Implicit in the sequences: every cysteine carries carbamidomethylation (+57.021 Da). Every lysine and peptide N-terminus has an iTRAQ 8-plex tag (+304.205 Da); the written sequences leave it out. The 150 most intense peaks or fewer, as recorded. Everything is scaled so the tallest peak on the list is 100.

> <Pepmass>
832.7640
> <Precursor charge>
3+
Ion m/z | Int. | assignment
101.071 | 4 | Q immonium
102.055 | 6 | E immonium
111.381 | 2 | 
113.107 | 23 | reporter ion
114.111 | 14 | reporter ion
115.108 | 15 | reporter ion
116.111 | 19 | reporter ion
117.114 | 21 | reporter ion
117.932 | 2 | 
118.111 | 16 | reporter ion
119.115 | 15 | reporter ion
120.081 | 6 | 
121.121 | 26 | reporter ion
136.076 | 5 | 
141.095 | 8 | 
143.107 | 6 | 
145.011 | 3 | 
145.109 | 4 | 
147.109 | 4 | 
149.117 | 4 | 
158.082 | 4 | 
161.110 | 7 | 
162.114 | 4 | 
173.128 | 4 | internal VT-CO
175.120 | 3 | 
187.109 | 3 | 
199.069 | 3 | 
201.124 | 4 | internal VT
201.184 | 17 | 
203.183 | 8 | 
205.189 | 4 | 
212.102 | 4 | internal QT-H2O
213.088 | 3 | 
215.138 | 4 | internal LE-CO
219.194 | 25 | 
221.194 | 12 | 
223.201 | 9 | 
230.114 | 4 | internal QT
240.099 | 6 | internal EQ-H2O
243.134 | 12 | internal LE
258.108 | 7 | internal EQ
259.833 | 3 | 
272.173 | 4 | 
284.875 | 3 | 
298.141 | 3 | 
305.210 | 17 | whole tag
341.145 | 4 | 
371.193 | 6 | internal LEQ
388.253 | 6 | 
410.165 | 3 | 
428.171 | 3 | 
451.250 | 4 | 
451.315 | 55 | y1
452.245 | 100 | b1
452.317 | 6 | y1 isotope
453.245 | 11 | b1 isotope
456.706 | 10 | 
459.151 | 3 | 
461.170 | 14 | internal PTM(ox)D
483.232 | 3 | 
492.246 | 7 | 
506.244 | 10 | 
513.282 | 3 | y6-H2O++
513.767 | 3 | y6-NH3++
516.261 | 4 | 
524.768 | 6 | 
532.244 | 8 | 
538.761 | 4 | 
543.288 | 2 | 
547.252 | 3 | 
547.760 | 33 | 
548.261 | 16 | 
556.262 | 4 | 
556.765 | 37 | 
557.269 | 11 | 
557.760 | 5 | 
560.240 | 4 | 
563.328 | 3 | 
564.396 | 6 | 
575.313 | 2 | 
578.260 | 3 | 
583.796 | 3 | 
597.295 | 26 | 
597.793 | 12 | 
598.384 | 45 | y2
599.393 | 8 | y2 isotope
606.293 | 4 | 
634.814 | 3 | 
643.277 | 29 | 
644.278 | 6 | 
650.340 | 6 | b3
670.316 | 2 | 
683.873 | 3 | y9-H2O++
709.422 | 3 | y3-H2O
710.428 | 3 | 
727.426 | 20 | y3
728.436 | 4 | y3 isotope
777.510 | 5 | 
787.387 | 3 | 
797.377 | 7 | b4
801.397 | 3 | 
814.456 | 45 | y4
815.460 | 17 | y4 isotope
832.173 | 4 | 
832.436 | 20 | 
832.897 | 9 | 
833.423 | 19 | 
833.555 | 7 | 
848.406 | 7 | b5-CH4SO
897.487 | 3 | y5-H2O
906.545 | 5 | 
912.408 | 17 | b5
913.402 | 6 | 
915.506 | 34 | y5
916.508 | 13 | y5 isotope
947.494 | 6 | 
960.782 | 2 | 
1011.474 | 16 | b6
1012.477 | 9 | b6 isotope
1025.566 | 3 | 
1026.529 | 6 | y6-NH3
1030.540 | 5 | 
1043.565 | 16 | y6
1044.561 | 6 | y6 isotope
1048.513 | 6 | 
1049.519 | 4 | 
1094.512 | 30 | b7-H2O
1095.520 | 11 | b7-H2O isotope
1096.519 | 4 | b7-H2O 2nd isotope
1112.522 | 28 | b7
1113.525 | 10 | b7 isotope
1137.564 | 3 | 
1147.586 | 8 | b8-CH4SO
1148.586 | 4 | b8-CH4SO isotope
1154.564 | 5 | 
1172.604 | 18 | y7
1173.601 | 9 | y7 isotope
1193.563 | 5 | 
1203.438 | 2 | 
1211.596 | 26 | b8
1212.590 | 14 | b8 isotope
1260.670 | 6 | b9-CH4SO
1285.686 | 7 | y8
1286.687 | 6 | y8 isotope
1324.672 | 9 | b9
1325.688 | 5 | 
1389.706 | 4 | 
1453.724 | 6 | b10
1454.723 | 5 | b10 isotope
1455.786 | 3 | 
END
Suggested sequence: M(ox)PTM(ox)DVTVLEQTSEFK (prob. 0.99)
Modifications: oxidation on M1 and oxidation on M4
Formula: C94[13C]14H178N24[15N]2O36S2
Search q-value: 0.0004
Observed mass: 2495.270 Da
Residues the ladder does not order: P2-T3

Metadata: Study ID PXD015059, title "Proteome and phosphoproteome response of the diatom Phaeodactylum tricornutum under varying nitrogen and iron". This one is from Phaeodactylum tricornutum. Enzyme used for proteolysis: trypsin. MS instrument: LTQ Orbitrap Velos.